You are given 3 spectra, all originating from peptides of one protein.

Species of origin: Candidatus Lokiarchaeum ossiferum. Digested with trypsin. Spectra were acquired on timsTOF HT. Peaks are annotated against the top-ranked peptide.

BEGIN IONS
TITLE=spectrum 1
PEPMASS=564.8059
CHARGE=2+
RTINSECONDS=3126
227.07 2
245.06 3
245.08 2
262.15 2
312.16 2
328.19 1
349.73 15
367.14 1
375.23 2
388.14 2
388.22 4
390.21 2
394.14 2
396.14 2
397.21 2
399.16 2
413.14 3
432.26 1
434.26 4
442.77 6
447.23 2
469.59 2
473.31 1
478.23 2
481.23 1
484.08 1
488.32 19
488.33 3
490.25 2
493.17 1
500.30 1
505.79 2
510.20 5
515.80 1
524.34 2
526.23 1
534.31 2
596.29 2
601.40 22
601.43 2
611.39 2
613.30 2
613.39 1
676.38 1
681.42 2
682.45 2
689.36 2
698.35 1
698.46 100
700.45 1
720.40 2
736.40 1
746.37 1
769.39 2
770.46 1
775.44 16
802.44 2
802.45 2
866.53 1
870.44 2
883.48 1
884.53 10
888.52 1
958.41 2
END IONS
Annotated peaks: 262.15 y2, 375.23 y3, 488.32 y4, 601.40 y5, 698.46 y6, 349.73 y6++, 884.53 y7, 442.77 y7++, 245.08 b2, 681.42 y6-NH3, 866.53 y7-H2O, 434.26 y7-NH3++, 227.07 b2-H2O, 413.14 b3-H2O, 510.20 b4-H2O, 524.34 int(PILLS)
Best candidate: EDWPILLSR
Confidence: 0.99

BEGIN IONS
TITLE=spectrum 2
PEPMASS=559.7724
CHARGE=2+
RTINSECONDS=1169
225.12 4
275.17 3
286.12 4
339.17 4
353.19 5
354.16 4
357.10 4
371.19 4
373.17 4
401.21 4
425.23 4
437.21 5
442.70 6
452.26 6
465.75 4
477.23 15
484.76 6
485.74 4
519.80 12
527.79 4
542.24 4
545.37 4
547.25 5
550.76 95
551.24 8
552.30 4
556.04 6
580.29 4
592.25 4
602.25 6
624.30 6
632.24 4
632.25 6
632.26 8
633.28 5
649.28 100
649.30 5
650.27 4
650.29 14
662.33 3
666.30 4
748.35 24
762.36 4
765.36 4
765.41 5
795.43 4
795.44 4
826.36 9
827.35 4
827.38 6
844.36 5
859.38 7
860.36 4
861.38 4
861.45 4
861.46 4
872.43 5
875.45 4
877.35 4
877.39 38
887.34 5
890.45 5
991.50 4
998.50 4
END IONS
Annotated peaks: 477.23 y4, 592.25 y5, 649.28 y6, 748.35 y7, 877.39 y8, 371.19 b3, 844.36 b8, 373.17 y3-NH3, 632.25 y6-NH3, 859.38 y8-H2O, 860.36 y8-NH3, 225.12 b2-NH3, 353.19 b3-H2O, 354.16 b3-NH3, 452.26 b4-H2O, 624.30 b6-H2O, 826.36 b8-H2O, 827.35 b8-NH3, 550.76 precursor-H2O++
Best candidate: QLEVGDSDQK
Confidence: 0.99

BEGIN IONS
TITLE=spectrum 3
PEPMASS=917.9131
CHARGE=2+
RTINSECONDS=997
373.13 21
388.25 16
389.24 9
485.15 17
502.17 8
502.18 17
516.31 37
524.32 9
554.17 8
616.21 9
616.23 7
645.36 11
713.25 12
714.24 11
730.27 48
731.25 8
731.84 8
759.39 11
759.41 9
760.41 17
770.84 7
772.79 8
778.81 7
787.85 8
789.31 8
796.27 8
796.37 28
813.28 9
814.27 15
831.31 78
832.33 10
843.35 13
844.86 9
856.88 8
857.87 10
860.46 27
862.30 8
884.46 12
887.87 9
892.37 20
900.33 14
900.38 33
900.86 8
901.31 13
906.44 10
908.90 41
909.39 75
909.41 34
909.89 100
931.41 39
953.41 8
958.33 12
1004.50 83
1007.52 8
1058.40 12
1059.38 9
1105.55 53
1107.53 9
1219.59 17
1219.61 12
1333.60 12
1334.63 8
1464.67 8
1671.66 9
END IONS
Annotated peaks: 388.25 y3, 516.31 y4, 645.36 y5, 759.39 y6, 860.46 y7, 1004.50 y9, 1105.55 y10, 1219.59 y11, 731.84 y13++, 796.37 y14++, 373.13 b3, 502.18 b4, 616.23 b5, 730.27 b6, 831.31 b7, 787.85 y14-NH3++, 485.15 b4-NH3, 713.25 b6-NH3, 814.27 b7-NH3, 900.33 b8-H2O, 901.31 b8-NH3, 958.33 b9-NH3, 1058.40 b10-H2O, 1059.38 b10-NH3, 1671.66 b15-NH3, 908.90 precursor-H2O++, 909.39 precursor-NH3++, 909.89 precursor-NH3++ isotope
Best candidate: DQEENNTSGTNEQQIK
Confidence: 0.99

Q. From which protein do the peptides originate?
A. TIR domain-containing protein (NEF87_000500, A0ABY6HL17).

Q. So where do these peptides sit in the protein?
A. QLEVGDSDQK (253-262), DQEENNTSGTNEQQIK (377-392), EDWPILLSR (490-498).

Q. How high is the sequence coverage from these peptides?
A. The peptides include 35 of the 523 residues of the protein (7%).